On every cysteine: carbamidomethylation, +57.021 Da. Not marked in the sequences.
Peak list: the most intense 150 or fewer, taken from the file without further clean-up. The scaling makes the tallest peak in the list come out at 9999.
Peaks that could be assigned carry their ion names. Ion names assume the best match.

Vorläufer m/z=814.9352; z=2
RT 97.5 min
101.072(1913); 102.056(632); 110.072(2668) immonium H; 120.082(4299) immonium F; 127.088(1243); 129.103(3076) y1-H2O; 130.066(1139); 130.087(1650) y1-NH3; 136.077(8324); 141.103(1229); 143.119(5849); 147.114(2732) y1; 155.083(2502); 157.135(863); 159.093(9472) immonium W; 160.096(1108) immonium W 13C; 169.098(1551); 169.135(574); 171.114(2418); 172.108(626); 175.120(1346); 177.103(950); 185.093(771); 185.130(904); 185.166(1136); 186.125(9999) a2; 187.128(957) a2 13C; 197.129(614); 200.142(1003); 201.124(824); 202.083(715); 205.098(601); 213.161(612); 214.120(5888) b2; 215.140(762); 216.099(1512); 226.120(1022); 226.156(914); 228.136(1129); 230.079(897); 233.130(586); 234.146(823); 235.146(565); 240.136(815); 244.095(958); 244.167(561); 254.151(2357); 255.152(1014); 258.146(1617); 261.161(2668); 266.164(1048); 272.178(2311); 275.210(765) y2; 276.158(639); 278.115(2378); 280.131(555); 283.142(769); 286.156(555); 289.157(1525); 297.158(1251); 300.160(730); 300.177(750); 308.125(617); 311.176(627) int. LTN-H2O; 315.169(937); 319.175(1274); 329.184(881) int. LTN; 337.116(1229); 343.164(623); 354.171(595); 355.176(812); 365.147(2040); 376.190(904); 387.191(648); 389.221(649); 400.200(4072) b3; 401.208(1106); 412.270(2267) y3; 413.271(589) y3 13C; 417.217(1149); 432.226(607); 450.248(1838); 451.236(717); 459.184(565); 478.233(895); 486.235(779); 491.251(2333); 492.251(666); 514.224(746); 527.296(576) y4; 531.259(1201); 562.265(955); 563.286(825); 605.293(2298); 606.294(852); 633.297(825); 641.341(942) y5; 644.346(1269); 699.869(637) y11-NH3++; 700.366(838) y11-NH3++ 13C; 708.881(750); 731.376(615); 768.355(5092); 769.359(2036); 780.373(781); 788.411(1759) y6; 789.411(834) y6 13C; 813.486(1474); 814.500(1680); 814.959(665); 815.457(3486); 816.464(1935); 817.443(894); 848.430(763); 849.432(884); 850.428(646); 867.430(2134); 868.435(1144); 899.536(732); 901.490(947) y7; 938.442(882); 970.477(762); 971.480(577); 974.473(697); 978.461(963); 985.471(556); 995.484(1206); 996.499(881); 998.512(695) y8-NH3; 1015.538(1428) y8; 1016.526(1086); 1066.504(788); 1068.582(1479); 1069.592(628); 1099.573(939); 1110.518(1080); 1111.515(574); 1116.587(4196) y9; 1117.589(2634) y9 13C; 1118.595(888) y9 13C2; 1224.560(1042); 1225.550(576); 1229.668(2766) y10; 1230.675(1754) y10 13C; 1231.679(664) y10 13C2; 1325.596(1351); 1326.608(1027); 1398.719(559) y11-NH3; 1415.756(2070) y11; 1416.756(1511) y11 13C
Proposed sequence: NVWLTNLFNDHKK, probability 0.99
Modifications: none | Formula: C75H113N21O20 | Theoretical neutral mass: 1627.8471 Da | Error: +5.4 ppm | Bond coverage: 11 of 12 | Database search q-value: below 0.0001 | Measured neutral mass: 1627.856 Da

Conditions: The sample is from Candida albicans. Sample conditions: material: isolated mitochondria; extract: FASP trypsin digest. Protein digestion was performed with trypsin. The fragmentation method was HCD, and the measurements were made on LTQ Orbitrap Elite.